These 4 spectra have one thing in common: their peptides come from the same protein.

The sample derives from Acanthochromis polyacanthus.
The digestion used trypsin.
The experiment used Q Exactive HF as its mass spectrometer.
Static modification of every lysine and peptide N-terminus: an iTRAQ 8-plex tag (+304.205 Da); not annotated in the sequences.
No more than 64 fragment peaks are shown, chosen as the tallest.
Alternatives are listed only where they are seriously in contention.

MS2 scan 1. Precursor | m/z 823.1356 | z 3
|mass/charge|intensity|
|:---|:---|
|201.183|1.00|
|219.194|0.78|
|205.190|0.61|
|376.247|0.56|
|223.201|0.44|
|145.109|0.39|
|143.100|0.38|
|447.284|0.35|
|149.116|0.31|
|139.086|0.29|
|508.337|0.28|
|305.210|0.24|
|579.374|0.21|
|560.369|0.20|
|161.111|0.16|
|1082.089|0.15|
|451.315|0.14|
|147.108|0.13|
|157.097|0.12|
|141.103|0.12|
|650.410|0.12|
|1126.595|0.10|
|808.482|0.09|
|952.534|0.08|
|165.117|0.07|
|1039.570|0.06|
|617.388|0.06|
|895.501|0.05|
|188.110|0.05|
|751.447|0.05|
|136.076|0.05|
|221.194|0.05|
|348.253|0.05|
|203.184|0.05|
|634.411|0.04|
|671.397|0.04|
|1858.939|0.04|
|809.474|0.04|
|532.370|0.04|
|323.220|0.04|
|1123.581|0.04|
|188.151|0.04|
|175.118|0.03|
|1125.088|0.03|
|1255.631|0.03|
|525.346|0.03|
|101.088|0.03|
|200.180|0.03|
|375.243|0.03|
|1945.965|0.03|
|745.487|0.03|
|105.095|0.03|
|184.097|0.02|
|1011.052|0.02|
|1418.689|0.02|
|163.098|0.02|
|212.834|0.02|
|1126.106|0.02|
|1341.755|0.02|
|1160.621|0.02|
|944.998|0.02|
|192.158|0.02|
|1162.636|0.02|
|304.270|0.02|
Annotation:
mz,ion
451.315,y1
508.337,y2
579.374,y3
650.410,y4
751.447,y5
808.482,y6
895.501,y7
952.534,y8
1039.570,y9
1126.595,y10
1255.631,y11
1418.689,y12
1011.052,y15++
376.247,b1
447.284,b2
560.369,b3
617.388,b4
525.346,b5++
671.397,b7++
944.998,b14++
348.253,a1
532.370,a3
136.076,imm(Y)
305.210,tag ion
ID: AALGKYESSGSGTAAGK (0.99)

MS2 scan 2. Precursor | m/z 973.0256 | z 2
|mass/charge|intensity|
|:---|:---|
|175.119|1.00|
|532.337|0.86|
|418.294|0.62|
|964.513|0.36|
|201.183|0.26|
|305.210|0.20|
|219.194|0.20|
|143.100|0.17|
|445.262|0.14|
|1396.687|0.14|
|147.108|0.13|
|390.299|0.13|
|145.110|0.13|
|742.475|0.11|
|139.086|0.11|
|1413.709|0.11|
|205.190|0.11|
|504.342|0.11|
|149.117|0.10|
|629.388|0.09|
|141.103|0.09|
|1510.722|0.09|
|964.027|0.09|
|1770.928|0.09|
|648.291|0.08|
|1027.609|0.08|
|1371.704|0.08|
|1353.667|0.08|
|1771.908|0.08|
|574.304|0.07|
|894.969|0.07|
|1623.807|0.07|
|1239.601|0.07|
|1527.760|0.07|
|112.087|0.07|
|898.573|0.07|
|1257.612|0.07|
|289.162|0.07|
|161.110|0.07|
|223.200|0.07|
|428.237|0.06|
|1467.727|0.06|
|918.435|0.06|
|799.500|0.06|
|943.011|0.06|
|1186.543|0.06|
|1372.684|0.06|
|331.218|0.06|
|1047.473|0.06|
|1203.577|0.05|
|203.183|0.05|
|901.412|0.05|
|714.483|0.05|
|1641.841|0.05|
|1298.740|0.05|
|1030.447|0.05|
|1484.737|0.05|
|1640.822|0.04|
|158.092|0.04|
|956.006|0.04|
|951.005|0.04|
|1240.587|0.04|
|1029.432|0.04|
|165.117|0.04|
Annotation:
mz,ion
175.119,y1
331.218,y2
445.262,y3
574.304,y4
918.435,y7
1047.473,y8
1203.577,y10
1413.709,y12
1527.760,y13
418.294,b1
532.337,b2
629.388,b3
742.475,b4
799.500,b5
898.573,b6
1027.609,b7
1770.928,b13
158.092,y1-NH3
428.237,y3-NH3
901.412,y7-NH3
1030.447,y8-NH3
1186.543,y10-NH3
1396.687,y12-NH3
1510.722,y13-NH3
390.299,a1
504.342,a2
714.483,a4
964.027,prec-H2O++
964.513,prec-NH3++
112.087,imm(R-NH3)
305.210,tag ion
ID: LNPIGVENTEENRR (0.99)

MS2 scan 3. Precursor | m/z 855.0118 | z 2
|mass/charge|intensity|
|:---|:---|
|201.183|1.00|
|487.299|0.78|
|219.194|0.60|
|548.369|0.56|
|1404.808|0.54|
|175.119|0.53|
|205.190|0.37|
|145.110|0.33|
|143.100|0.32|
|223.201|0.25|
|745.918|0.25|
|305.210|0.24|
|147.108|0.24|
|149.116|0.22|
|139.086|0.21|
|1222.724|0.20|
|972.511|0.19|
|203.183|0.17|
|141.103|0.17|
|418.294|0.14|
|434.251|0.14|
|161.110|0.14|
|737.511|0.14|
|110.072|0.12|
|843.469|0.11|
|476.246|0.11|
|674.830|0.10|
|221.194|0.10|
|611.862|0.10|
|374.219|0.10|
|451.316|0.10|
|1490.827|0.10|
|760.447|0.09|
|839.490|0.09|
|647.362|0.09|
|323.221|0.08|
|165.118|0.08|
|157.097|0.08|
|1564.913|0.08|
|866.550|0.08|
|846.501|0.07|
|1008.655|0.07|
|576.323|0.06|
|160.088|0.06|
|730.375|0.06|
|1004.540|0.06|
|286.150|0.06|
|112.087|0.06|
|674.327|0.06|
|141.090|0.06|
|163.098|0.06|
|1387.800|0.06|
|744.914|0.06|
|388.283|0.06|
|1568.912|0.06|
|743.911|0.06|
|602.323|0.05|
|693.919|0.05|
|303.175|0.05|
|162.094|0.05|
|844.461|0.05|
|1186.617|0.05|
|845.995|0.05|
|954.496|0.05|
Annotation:
mz,ion
175.119,y1
303.175,y2
374.219,y3
487.299,y4
602.323,y5
730.375,y6
843.469,y7
972.511,y8
737.511,b1
866.550,b2
1222.724,b5
611.862,b5++
286.150,y2-NH3
954.496,y8-H2O
845.995,prec-H2O++
846.501,prec-NH3++
112.087,imm(R-NH3)
305.210,tag ion
ID: KELQDIAQR (0.99)

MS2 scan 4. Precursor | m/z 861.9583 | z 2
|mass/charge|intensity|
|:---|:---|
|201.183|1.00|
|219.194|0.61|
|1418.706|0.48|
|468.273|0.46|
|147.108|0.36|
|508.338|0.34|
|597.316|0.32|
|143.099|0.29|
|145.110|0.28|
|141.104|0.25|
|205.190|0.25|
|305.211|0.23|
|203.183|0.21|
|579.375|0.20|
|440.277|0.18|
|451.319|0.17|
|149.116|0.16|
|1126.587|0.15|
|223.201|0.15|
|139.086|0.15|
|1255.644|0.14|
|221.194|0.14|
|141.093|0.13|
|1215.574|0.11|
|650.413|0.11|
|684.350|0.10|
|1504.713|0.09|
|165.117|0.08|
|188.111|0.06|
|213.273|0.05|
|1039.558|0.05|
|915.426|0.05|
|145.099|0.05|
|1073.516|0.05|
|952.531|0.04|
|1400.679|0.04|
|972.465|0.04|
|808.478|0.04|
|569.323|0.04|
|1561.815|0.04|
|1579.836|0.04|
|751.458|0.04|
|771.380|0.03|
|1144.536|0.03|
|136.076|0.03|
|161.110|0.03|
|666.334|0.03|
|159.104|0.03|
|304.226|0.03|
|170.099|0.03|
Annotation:
mz,ion
451.319,y1
508.338,y2
579.375,y3
650.413,y4
751.458,y5
808.478,y6
952.531,y8
1039.558,y9
1126.587,y10
1255.644,y11
468.273,b1
597.316,b2
684.350,b3
771.380,b4
915.426,b6
972.465,b7
1073.516,b8
1144.536,b9
1215.574,b10
666.334,b3-H2O
440.277,a1
569.323,a2
136.076,imm(Y)
305.211,tag ion
ID: YESSGSGTAAGK (0.99)

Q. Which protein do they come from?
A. Fructose-bisphosphate aldolase (A0A3Q1ERN4).

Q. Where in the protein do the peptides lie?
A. KELQDIAQR (14-22), LNPIGVENTEENRR (44-57), AALGKYESSGSGTAAGK (338-354), YESSGSGTAAGK (343-354).

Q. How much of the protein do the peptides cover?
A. Covered: 40 of 363 residues = 11%.